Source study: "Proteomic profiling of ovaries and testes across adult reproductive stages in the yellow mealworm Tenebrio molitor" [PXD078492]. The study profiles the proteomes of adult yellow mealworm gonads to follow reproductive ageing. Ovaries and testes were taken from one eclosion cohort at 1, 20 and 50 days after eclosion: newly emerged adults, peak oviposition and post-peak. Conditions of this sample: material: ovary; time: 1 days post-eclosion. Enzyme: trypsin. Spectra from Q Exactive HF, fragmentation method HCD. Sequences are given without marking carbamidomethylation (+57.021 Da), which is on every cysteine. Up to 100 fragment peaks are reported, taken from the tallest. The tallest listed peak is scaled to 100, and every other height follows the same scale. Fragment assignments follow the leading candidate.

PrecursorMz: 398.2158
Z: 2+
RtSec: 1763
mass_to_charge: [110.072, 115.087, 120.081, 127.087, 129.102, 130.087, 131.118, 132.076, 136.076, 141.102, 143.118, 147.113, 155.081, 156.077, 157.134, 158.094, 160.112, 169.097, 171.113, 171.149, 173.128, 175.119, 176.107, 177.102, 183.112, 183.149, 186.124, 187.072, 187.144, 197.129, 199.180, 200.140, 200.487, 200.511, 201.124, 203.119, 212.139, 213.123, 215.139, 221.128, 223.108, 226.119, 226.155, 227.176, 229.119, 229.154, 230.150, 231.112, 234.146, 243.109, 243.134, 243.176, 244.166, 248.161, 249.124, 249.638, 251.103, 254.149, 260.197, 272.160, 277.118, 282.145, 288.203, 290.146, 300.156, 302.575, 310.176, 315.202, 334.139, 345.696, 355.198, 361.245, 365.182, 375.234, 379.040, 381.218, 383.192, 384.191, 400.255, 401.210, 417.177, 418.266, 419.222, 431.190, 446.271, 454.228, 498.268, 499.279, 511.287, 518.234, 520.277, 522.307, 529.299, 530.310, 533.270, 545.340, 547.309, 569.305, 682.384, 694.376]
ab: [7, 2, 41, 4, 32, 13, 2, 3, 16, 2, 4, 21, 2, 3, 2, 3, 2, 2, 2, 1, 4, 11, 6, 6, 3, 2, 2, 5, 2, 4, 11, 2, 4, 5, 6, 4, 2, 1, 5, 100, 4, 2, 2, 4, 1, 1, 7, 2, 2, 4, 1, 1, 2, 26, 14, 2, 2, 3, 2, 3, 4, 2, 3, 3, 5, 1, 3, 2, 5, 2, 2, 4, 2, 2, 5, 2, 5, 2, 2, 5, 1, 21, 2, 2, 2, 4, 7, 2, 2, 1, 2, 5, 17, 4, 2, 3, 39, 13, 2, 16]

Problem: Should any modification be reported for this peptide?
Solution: None.

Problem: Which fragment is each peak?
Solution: {"221.128": "a2", "120.081": "imm(F)", "547.309": "y5", "129.102": "y1-H2O", "248.161": "y2", "147.113": "y1", "418.266": "y4", "529.299": "y5-H2O", "694.376": "y6", "249.124": "b2", "130.087": "y1-NH3", "230.150": "y2-H2O", "201.124": "y4-NH3(2+)", "187.072": "internal EG", "215.139": "internal LT", "300.156": "internal EGL", "334.139": "internal FEG", "277.118": "internal FE", "197.129": "internal LT-H2O", "361.245": "y3", "143.118": "internal GL-CO", "254.149": "internal GLT-H2O", "272.160": "internal GLT", "282.145": "internal EGL-H2O", "400.255": "y4-H2O", "231.112": "b2-H2O", "171.113": "internal GL", "187.144": "internal LT-CO", "417.177": "b4-H2O"}

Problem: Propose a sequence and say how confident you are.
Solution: TFEGLTK (confidence 0.99)